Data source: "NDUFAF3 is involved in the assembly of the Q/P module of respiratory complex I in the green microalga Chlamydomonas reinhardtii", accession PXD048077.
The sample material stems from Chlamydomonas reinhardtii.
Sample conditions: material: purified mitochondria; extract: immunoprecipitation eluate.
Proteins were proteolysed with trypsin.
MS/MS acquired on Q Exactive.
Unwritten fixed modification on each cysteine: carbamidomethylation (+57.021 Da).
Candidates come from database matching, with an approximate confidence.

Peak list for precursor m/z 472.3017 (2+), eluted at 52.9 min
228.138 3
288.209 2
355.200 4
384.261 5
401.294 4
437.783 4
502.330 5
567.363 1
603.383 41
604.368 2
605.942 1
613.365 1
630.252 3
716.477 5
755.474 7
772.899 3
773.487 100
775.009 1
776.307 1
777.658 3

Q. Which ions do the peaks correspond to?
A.
* 228.138 = b3
* 288.209 = y2
* 384.261 = y3-NH3
* 401.294 = y3
* 502.330 = y4
* 603.383 = y5
* 716.477 = y6
* 755.474 = y7-H2O
* 773.487 = y7

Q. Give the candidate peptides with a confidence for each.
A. AVGITTLLR, very strong, 99%

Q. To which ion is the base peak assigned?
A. The m/z 773.487 peak is y7, meaning the last 7 residues (GITTLLR), charge 1+.

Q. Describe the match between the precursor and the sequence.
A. Computed m/z 472.3004, giving +2.8 ppm error.